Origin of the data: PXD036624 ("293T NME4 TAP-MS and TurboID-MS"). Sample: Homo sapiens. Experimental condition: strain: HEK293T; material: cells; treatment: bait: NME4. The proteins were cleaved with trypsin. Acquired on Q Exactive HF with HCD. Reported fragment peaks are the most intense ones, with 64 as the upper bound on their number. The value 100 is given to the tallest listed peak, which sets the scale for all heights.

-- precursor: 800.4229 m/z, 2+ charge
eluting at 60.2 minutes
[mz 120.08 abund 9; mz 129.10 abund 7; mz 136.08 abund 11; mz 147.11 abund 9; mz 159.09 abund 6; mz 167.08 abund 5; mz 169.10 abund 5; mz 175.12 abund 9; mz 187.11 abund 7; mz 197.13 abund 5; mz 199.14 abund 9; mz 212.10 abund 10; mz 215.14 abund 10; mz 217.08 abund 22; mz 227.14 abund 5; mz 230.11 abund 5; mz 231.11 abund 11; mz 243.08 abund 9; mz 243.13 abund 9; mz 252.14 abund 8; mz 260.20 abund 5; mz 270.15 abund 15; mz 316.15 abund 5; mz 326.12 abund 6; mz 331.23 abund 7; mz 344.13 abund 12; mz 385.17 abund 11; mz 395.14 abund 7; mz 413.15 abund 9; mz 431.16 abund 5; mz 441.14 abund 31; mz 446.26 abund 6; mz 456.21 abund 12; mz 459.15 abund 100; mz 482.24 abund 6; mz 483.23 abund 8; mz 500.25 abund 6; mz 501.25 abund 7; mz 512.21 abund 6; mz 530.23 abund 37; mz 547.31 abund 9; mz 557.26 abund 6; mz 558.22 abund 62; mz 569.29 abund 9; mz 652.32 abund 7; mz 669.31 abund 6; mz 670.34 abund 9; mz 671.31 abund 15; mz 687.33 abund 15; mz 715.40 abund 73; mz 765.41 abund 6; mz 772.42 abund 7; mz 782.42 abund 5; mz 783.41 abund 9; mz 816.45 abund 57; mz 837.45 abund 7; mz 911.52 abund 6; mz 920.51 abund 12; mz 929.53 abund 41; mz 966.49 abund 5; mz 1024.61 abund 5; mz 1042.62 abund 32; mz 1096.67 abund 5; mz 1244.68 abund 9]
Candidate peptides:
1. (-17.03)-QMTDVLLTPATDALK, 99%
Chemical formula: C70H118N16O24S
Bonds covered: 12 of 14
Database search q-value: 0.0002
From protein: Nuclear pore complex protein Nup93 (NUP93, Q8N1F7)
Position in protein: 229-243
Taxon: Homo sapiens
Precursor neutral mass: 1598.831 Da
Fragment assignments:
[mz 120.08 abund 9 unassigned; mz 129.10 abund 7 y1-H2O; mz 136.08 abund 11 unassigned; mz 147.11 abund 9 y1; mz 159.09 abund 6 unassigned; mz 167.08 abund 5 unassigned; mz 169.10 abund 5 PA internal; mz 175.12 abund 9 unassigned; mz 187.11 abund 7 unassigned; mz 197.13 abund 5 LT-H2O internal; mz 199.14 abund 9 unassigned; mz 212.10 abund 10 unassigned; mz 215.14 abund 10 LT internal; mz 217.08 abund 22 TD internal; mz 227.14 abund 5 unassigned; mz 230.11 abund 5 unassigned; mz 231.11 abund 11 unassigned; mz 243.08 abund 9 b2; mz 243.13 abund 9 unassigned; mz 252.14 abund 8 TPA-H2O internal; mz 260.20 abund 5 y2; mz 270.15 abund 15 TPA internal; mz 316.15 abund 5 TDV internal; mz 326.12 abund 6 b3-H2O; mz 331.23 abund 7 y3; mz 344.13 abund 12 b3; mz 385.17 abund 11 PATD internal; mz 395.14 abund 7 unassigned; mz 413.15 abund 9 unassigned; mz 431.16 abund 5 a4; mz 441.14 abund 31 b4-H2O; mz 446.26 abund 6 y4; mz 456.21 abund 12 PATDA internal; mz 459.15 abund 100 b4; mz 482.24 abund 6 unassigned; mz 483.23 abund 8 unassigned; mz 500.25 abund 6 unassigned; mz 501.25 abund 7 unassigned; mz 512.21 abund 6 unassigned; mz 530.23 abund 37 a5; mz 547.31 abund 9 y5; mz 557.26 abund 6 unassigned; mz 558.22 abund 62 b5; mz 569.29 abund 9 PATDAL internal; mz 652.32 abund 7 unassigned; mz 669.31 abund 6 unassigned; mz 670.34 abund 9 unassigned; mz 671.31 abund 15 b6; mz 687.33 abund 15 unassigned; mz 715.40 abund 73 y7; mz 765.41 abund 6 unassigned; mz 772.42 abund 7 unassigned; mz 782.42 abund 5 unassigned; mz 783.41 abund 9 unassigned; mz 816.45 abund 57 y8; mz 837.45 abund 7 unassigned; mz 911.52 abund 6 y9-H2O; mz 920.51 abund 12 unassigned; mz 929.53 abund 41 y9; mz 966.49 abund 5 unassigned; mz 1024.61 abund 5 y10-H2O; mz 1042.62 abund 32 y10; mz 1096.67 abund 5 unassigned; mz 1244.68 abund 9 unassigned]